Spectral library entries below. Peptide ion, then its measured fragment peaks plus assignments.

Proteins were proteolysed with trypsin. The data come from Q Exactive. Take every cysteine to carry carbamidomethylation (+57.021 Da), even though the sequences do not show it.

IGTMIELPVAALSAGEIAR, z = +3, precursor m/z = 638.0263
102.055 3 imm E
104.053 5 imm M
115.087 4
120.081 19
129.066 4 internal AG
129.102 5
136.076 5
157.134 6 internal AL-CO
159.077 10 internal GT
169.134 18 internal PV-CO
171.113 5 b2
173.129 2
175.119 27 y1
183.113 4
185.129 5 internal AL
187.072 11 internal GE
197.129 11 internal PV
215.139 5 internal IE-CO
216.098 3 internal SAG
217.137 4 internal MI-CO
229.131 8 y2-NH3
243.135 8 internal IE
245.132 4 internal MI
246.156 6 y2
254.151 13 b3-H2O
258.109 5 internal AGE
261.155 6
268.166 15 internal PVA
272.107 6
272.160 11 b3
300.156 4 internal GEI
315.178 7
339.206 10 internal PVAA
345.142 8 internal SAGE
359.242 16 y3
374.174 4 internal MIE
385.193 2 b4-H2O
403.202 7 b4
423.210 7
452.286 3 internal PVAAL
488.282 8 y4
514.233 8
532.244 6
545.305 59 y5
609.332 6
616.342 48 y6
627.320 12 b6-H2O
645.330 16 b6
686.350 4 y7-NH3
703.375 100 y7
706.388 6
740.404 15 b7-H2O
742.389 3
758.413 17 b7
816.457 23 y8
855.465 6 b8
873.406 4
887.496 13 y9
888.489 4
954.521 3
955.537 6
958.537 23 y10
1058.484 6
1154.659 8 y12
Chance of being right: 98%

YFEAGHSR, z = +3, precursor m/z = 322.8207
103.055 4
107.050 2
110.072 17 imm H
112.088 2 imm R-NH3
118.065 1
119.050 18
120.081 78 imm F
129.103 8
130.087 2
136.076 100 imm Y
146.061 2
147.045 4
147.113 2
155.082 5
158.093 2 y1-NH3
167.093 4 internal GH-CO
173.093 3
175.120 9 y1
178.063 1
183.077 3
186.092 5
191.104 2 y3-H2O++
195.088 6 internal GH
203.103 5
207.114 1
225.099 2 internal HS
238.125 1
244.141 1 y2-H2O
245.123 1 y2-NH3
248.114 1
249.124 16 internal FE-CO
262.151 16 y2
266.125 4 internal AGH
275.208 1
277.118 5 internal FE
283.145 5 a2
349.163 5
353.157 2 b6++
377.158 2
382.184 2 y3-NH3
399.211 18 y3
421.195 3
438.223 2 y4-H2O
439.207 2 y4-NH3
456.233 27 y4
509.260 1 y5-H2O
510.241 4 y5-NH3
527.270 36 y5
620.290 2
638.301 15 y6-H2O
639.293 2
656.313 11 y6
724.546 1
Chance of being right: 99%

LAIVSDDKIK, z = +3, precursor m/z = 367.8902
116.275 3
120.081 5
127.087 4
129.102 88 y1-H2O
130.087 5 y1-NH3
136.076 4
147.113 17 y1
157.134 100 a2
157.811 4
171.113 6
174.967 7
175.119 13
183.149 19
185.129 33 b2
187.108 8
213.162 6
226.119 14
232.937 4
244.129 18
250.946 19
252.163 5 y4++
254.040 4
260.197 3 y2
268.954 28
275.059 4
284.197 4 internal AIV
317.189 8
318.091 5 internal SDD
323.138 4
326.925 4
423.237 28
443.586 9
446.188 13 internal SDDK
503.318 5 y4
535.550 4
536.316 23
537.328 5
541.263 5
559.271 18
618.348 5 y5
634.382 4
705.381 44 y6
769.775 5
804.441 8 y7
805.455 6
936.645 5
1056.925 5
Chance of being right: 99%

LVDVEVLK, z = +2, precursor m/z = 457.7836
101.071 2
103.055 3
104.054 34
106.049 3
110.072 3
120.081 89
127.087 5
129.103 24 y1-H2O
130.069 15
130.086 18 y1-NH3
136.076 3
147.113 34 y1
175.090 22
175.120 11
177.103 23
183.113 4
185.165 100 a2
187.072 4
187.108 40
199.181 6
200.140 4
201.124 9
203.086 11
205.097 2
211.108 4
212.093 6
213.160 17 b2
215.103 43
219.113 4
228.135 5
229.119 33
242.186 5 y2-H2O
246.146 7
246.182 10
247.074 9
249.123 4
260.198 27 y2
277.119 5
314.172 6 internal VDV
318.114 31
328.114 8
328.187 16 b3
334.141 4
344.146 86 internal DVE
359.266 13 y3
389.149 6
393.249 2
415.217 6
434.218 15
437.185 4
443.214 42 internal VDVE
464.287 3
470.298 2 y4-H2O
488.309 11 y4
542.286 3
545.251 2
563.262 14
579.316 3
587.382 11 y5
669.287 6
702.406 40 y6
710.333 25
781.393 3
801.469 10 y7
Chance of being right: 99%

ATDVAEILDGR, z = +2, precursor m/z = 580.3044
100.076 17
102.056 7 imm E
110.061 6
110.072 4
112.087 4 imm R-NH3
116.071 4
120.081 14
127.087 7
129.066 4
129.103 12
130.086 4
136.076 29
143.118 4 internal VA-CO
145.098 23 a2
147.113 4
155.082 34 b2-H2O
157.134 4
158.092 13 y1-NH3
171.113 5 internal VA
173.093 19 b2
175.120 17 y1
187.108 33 internal DV-CO
187.145 4
199.072 6 internal TD-H2O
199.145 7
199.181 4
201.088 15 internal AE
201.124 4
207.113 4
215.103 7 internal DV
215.139 9 internal EI-CO
217.082 9 internal TD
223.108 6
229.167 7
232.141 97 y2
243.134 7 internal EI
251.103 4
270.109 55 b3-H2O
285.156 6
286.140 5 internal DVA
288.120 37 b3
300.155 4 internal VAE
314.172 12 internal AEI
316.150 6 internal TDV
330.142 6 y3-NH3
347.168 11 y3
359.193 9 a4
387.187 6 b4
393.250 4
415.182 4 internal DVAE
425.216 5
443.225 4 y4-NH3
460.254 16 y4
538.299 5
573.337 35 y5
667.341 7
684.368 6 y6-H2O
702.380 45 y6
773.417 100 y7
796.385 13
872.484 25 y8
909.472 6
987.514 39 y9
996.500 6
Chance of being right: 99%